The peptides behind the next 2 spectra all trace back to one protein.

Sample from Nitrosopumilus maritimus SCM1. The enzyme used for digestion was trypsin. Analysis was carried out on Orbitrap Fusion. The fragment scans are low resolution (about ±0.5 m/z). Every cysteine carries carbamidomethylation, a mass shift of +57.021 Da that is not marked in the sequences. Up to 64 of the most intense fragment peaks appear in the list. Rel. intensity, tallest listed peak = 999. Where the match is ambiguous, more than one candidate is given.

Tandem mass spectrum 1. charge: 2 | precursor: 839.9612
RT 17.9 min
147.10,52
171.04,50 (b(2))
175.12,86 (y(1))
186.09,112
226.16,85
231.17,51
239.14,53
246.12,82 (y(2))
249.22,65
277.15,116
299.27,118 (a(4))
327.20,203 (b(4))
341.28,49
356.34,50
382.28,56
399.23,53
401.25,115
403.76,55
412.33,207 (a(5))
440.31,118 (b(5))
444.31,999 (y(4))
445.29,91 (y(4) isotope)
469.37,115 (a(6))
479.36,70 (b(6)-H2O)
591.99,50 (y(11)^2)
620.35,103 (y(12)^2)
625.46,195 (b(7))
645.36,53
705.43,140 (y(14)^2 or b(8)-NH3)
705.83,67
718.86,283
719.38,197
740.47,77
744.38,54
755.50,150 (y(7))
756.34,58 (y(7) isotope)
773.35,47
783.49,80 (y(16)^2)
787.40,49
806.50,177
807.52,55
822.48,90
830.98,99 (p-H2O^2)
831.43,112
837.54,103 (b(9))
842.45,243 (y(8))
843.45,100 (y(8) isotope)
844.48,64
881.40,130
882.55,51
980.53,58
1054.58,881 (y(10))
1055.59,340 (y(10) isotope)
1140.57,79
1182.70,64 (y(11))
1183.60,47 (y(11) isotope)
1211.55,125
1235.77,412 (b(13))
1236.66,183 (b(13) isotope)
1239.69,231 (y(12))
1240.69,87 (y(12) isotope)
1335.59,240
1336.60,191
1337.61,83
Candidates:
1. IGVGIGKPDSPVDPTAR - high, 99%

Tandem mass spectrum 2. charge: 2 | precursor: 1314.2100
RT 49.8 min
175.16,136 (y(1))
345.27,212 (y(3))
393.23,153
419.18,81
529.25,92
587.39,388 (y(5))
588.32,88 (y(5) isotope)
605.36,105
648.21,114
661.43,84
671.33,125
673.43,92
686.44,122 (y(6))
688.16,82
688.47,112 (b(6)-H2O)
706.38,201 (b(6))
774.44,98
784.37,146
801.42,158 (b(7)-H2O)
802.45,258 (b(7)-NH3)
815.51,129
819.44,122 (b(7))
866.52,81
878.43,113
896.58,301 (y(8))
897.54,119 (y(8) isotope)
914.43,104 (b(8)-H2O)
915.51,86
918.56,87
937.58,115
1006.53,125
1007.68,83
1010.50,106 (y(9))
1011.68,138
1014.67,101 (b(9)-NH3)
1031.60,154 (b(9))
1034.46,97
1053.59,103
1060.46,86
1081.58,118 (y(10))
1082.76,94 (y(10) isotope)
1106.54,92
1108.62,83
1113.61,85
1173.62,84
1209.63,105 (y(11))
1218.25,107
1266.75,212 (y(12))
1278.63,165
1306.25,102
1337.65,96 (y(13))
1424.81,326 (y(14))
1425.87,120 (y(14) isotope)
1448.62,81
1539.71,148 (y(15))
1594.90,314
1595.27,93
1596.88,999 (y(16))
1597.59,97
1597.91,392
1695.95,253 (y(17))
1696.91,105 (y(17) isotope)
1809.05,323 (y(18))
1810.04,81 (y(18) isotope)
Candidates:
1. TVYDNLILVGDSAGQANPLVLEGIR - high, 99%

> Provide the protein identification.
Geranylgeranyl reductase (Nmar_0631, A9A398).

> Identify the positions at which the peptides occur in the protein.
IGVGIGKPDSPVDPTAR (214-230), TVYDNLILVGDSAGQANPLVLEGIR (267-291).

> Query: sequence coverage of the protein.
They cover 42 of 402 residues (10%).